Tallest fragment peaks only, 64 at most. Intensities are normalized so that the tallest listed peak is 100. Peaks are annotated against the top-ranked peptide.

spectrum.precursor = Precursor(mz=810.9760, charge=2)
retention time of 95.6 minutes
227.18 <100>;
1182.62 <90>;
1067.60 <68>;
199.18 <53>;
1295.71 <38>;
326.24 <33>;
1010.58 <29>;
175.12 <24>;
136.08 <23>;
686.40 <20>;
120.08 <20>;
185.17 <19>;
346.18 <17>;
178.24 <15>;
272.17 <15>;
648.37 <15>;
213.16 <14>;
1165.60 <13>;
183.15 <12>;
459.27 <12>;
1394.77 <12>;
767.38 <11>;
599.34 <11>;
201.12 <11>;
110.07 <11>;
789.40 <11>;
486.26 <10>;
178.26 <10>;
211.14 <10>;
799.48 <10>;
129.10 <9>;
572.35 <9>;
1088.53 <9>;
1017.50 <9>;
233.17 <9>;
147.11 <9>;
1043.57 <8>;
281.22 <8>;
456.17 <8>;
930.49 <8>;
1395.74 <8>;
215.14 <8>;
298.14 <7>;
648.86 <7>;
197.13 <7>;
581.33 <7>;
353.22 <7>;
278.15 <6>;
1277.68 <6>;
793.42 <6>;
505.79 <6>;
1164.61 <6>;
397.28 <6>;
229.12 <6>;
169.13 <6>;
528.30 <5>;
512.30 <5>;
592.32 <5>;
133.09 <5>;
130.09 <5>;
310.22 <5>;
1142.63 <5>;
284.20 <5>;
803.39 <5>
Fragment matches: 227.18 = b2, 1182.62 = y11, 1067.60 = y10, 199.18 = a2, 1295.71 = y12, 326.24 = b3, 1010.58 = y9, 175.12 = y1, 686.40 = y6, 185.17 = int(LV-CO), 346.18 = y3, 213.16 = int(LV), 1165.60 = y11-NH3, 459.27 = y4, 1394.77 = y13, 201.12 = int(IN[Deamidated]-CO), 799.48 = y7, 572.35 = y5, 505.79 = y9++, 229.12 = int(IN[Deamidated]), 284.20 = int(LLG)
Top candidate: ILVIN[Deamidated]GPNLNLLGNR (99%)
Modified residues: deamidation on N5 | Molecular formula: C72H125N21O21 | Calculated monoisotopic mass: 1619.9359 Da | Error: +1.0 ppm | Explained intensity: 61% | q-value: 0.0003 | Residues the ladder does not order: P7-N8, G13-N14

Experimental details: Source species: Moorella thermoacetica ATCC 39073. Sample conditions: strain: ATCC 39073. Digestion: trypsin. Run on Orbitrap Fusion Lumos, fragmented with HCD.